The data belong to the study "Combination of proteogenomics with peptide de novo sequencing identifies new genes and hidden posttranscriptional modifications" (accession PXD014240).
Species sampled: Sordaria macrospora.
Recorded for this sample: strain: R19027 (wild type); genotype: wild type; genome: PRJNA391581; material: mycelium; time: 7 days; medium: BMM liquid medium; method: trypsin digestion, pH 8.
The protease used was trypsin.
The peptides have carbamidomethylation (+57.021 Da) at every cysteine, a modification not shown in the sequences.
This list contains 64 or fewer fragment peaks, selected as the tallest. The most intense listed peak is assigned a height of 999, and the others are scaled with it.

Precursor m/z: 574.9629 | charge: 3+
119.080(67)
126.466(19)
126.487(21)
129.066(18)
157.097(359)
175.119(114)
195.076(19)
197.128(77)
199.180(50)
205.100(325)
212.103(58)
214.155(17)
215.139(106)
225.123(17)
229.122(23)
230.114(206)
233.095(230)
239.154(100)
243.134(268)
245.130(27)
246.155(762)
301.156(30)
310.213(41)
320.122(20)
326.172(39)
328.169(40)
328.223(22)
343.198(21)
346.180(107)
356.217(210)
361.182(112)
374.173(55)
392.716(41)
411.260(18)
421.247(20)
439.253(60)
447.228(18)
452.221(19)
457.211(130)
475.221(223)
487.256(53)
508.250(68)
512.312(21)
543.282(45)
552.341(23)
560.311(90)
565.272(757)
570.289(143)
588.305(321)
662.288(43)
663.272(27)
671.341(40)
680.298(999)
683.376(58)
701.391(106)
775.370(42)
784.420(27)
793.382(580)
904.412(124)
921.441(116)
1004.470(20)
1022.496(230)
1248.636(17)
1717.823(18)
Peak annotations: y1 175.119; int. IT-H2O 197.128; a2 205.100; int. TQ-H2O 212.103; int. IT 215.139; int. LE-H2O 225.123; int. TQ 230.114; b2 233.095; int. LE 243.134; int. ML 245.130; y2 246.155; int. LIT-H2O 310.213; int. DGF 320.122; b3-H2O 328.169; int. LIT 328.223; int. ITQ 343.198; b3 346.180; int. LEL 356.217; y3 361.182; int. MLE 374.173; a4 447.228; y8-H2O++ 452.221; b4-H2O 457.211; b4 475.221; int. MLEL 487.256; y4 508.250; a5 560.311; y5 565.272; b5-H2O 570.289; b5 588.305; y6-H2O 662.288; y6-NH3 663.272; y6 680.298; b6-H2O 683.376; b6 701.391; y7-H2O 775.370; b7-H2O 784.420; y7 793.382; y8-NH3 904.412; y8 921.441; y9-H2O 1004.470; y9 1022.496
ID: TMLELITQLDGFDAR [0.99]
PTMs: none | Formula: C75H123N19O25S | Calculated mass: 1721.8658 Da | Order not shown by the fragments: T1-M2